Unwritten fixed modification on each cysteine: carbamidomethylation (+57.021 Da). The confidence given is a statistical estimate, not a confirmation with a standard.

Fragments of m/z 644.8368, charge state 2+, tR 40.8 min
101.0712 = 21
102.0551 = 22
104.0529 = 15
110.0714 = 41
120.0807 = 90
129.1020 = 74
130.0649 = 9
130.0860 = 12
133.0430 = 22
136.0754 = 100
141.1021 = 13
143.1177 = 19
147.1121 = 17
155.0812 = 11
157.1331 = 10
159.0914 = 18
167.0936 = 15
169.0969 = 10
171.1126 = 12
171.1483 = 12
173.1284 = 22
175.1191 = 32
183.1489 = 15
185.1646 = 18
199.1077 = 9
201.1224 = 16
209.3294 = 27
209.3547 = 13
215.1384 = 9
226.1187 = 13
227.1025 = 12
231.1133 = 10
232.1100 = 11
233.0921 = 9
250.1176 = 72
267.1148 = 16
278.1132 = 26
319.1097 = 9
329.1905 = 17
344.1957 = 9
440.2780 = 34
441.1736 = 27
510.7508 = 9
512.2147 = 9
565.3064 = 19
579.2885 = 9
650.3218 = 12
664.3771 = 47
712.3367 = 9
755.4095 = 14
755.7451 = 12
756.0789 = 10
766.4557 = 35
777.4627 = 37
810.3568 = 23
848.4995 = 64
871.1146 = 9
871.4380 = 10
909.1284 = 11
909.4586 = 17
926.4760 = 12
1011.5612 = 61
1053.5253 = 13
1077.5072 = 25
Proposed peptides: {"NYYAIVINYR": "99%"}
Formula: C61H89N15O16
Error: -1.6 ppm
Share of listed intensity explained: 34%
Backbone bonds with an ion: 6 of 9
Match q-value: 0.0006
Neutral mass: 1287.659 Da
Peaks accounted for: 136.08 immonium Y | 175.12 y1 | 250.12 a2 | 278.11 b2 | 441.17 b3 | 512.21 b4 | 565.31 y4 | 664.38 y5 | 777.46 y6 | 848.50 y7 | 1011.56 y8

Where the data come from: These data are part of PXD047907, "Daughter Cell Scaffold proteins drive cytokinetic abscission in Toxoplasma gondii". Derived from Toxoplasma gondii GT1. Conditions of this sample: material: tachyzoites. Cleaved with trypsin. MS used: Q Exactive.